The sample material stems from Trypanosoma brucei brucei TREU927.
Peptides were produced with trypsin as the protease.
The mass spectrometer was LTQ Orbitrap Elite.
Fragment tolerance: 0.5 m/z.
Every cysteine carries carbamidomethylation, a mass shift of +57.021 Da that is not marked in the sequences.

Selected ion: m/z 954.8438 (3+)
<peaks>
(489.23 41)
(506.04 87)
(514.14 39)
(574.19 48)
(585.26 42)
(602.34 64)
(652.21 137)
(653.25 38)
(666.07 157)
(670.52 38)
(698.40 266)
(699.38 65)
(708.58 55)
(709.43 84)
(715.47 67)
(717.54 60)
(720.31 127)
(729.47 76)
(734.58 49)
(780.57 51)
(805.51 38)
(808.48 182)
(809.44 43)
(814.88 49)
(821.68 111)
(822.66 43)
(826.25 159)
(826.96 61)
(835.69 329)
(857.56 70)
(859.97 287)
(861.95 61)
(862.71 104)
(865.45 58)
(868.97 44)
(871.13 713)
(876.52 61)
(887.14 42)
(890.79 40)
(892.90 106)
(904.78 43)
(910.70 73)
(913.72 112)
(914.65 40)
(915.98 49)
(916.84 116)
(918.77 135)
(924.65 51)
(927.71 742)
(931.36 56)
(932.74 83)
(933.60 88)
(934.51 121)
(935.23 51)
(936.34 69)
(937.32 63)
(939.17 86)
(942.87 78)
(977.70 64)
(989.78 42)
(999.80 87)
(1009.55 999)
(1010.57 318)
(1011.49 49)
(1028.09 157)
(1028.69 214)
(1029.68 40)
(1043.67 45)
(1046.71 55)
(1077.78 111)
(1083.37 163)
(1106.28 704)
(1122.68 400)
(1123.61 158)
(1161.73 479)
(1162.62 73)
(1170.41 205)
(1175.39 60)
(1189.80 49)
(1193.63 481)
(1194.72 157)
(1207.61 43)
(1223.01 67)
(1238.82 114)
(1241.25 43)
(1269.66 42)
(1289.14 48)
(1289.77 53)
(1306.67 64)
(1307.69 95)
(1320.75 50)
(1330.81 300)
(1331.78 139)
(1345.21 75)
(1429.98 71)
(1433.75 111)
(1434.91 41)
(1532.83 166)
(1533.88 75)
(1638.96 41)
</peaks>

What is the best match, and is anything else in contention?
1. DAVTHQGVGSPTGLLVHALPVDLAMAHR [near certain, 99%]

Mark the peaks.
y9 1009.55; b19++ 927.71; b18++ 871.13; y22++ 1106.28; y11 1193.63; y10 1122.68; b17++ 835.69; y9 isotope 1010.57; y12 1330.81; y25+++ 859.97; y6 698.40; y23++ 1170.41; b8 808.48; b16 1532.83; b22++ 1083.37; y24+++ or b17-H2O++ 826.25; y10 isotope 1123.61; y12++ 666.07; y11 isotope 1194.72; y20++ 1028.09; y12 isotope 1331.78; b10-H2O 934.51; y27+++ 916.84; y24++ 1238.82; y21++ 1077.78; b15 1433.75; y26+++ 892.90; y19++ 999.80; b7 709.43; b16 isotope 1533.88; y6 isotope 699.38; b15++ 717.54; b9 865.45; b14 1320.75; y25++ 1289.14; b8 isotope 809.44; b13 1207.61; y5 585.26; b15 isotope 1434.91; y15-NH3 1638.96

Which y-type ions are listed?
y5, y6, y9, y10, y11, y12, y19, y20, y21, y22, y23, y24, y25, y26 and y27.

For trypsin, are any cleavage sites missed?
The peptide contains none.